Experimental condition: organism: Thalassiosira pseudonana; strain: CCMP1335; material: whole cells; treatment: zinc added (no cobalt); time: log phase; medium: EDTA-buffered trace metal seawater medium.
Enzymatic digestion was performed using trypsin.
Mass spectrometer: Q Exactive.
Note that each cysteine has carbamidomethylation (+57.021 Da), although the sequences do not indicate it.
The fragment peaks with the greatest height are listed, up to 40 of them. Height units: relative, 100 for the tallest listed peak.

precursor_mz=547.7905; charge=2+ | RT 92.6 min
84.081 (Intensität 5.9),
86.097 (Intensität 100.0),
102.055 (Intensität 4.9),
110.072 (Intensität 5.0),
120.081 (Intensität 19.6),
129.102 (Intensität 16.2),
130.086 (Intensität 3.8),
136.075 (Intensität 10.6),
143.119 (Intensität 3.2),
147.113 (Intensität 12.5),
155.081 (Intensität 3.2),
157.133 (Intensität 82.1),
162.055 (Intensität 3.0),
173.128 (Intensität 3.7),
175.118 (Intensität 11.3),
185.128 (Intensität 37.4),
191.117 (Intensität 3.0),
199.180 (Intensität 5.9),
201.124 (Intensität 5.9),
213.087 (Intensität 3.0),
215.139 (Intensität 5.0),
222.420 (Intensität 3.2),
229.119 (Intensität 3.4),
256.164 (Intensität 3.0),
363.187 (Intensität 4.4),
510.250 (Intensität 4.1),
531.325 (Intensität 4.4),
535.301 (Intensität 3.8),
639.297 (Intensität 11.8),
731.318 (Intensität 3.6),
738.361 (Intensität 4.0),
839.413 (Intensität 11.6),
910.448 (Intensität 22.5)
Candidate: AIATVEFTDK - very strong
Calculated mass: 1093.5655 Da | Explained intensity: 84% | Backbone bonds with an ion: 7 of 9 | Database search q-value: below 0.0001 | Source protein: sulfate adenylyltransferase (THAPSDRAFT_1326, B8BQL7) | Location: 133-142 | Precursor neutral mass: 1093.566 Da | Stretches of unproven order: A1-I2, T8-D9
Ions assigned:
84.081 (Intensität 5.9) (imm K-NH3),
86.097 (Intensität 100.0) (imm L/I),
102.055 (Intensität 4.9) (imm E),
110.072 (Intensität 5.0) (?),
120.081 (Intensität 19.6) (imm F),
129.102 (Intensität 16.2) (y1-H2O),
130.086 (Intensität 3.8) (y1-NH3),
136.075 (Intensität 10.6) (?),
143.119 (Intensität 3.2) (?),
147.113 (Intensität 12.5) (y1),
155.081 (Intensität 3.2) (?),
157.133 (Intensität 82.1) (a2),
162.055 (Intensität 3.0) (?),
173.128 (Intensität 3.7) (internal TV-CO),
175.118 (Intensität 11.3) (?),
185.128 (Intensität 37.4) (b2),
191.117 (Intensität 3.0) (?),
199.180 (Intensität 5.9) (?),
201.124 (Intensität 5.9) (internal TV),
213.087 (Intensität 3.0) (?),
215.139 (Intensität 5.0) (?),
222.420 (Intensität 3.2) (?),
229.119 (Intensität 3.4) (internal VE),
256.164 (Intensität 3.0) (b3),
363.187 (Intensität 4.4) (y3),
510.250 (Intensität 4.1) (y4),
531.325 (Intensität 4.4) (?),
535.301 (Intensität 3.8) (?),
639.297 (Intensität 11.8) (y5),
731.318 (Intensität 3.6) (?),
738.361 (Intensität 4.0) (y6),
839.413 (Intensität 11.6) (y7),
910.448 (Intensität 22.5) (y8)